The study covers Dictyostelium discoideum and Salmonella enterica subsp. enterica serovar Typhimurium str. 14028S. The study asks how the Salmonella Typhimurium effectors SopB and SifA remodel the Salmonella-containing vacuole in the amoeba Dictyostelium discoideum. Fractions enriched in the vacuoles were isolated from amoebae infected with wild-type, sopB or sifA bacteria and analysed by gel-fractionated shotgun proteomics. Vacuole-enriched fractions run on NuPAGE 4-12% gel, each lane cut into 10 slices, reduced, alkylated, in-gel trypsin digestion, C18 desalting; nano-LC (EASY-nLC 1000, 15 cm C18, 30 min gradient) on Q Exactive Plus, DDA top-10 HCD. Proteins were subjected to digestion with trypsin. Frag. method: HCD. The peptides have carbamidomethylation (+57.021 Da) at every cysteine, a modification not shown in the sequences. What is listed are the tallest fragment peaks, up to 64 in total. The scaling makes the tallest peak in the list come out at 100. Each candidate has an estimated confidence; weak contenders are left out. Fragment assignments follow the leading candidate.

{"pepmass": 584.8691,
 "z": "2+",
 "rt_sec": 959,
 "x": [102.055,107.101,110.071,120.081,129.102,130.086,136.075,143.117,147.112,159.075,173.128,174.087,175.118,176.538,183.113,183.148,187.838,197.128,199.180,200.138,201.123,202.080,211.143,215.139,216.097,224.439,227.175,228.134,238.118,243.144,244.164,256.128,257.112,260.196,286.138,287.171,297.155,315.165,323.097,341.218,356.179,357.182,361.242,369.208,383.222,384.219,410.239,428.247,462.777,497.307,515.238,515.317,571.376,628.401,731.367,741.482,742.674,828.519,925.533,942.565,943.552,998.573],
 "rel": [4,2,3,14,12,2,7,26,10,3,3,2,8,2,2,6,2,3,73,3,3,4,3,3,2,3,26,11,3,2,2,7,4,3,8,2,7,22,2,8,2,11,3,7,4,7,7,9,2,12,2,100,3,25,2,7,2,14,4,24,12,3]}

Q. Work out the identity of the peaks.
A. 147.112 y1; 260.196 y2; 361.242 y3; 515.317 y5; 628.401 y6; 741.482 y7; 828.519 y8; 942.565 y9; 227.175 b2; 341.218 b3; 428.247 b4; 129.102 y1-H2O; 130.086 y1-NH3; 497.307 y5-H2O; 925.533 y9-NH3; 462.777 y9-H2O++; 410.239 b4-H2O; 199.180 a2; 159.075 internal-GT; 173.128 internal-SL-CO; 174.087 internal-NS-CO; 183.113 internal-SL-H2O; 183.148 internal-IP-CO; 197.128 internal-TI-H2O; 200.138 internal-LN-CO; 201.123 internal-SL; 202.080 internal-NS; 211.143 internal-IP; 215.139 internal-TI; 228.134 internal-LN; 238.118 internal-PGT-H2O; 256.128 internal-PGT; 297.155 internal-LNS-H2O; 315.165 internal-LNS

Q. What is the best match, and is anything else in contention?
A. LLNSLIPGTIK (prob. 99%)

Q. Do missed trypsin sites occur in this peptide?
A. No.

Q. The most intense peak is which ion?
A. The ion observed at m/z 515.317 is y5. It represents the last 5 residues (PGTIK), charge 1+.

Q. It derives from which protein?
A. Calponin-homology (CH) domain-containing protein (DDB_G0267974, Q55FS4, Dictyostelium discoideum), residues 75 to 85.

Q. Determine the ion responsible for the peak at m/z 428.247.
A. The peak at m/z 428.247 is b4: the first 4 residues (LLNS), charge 1+.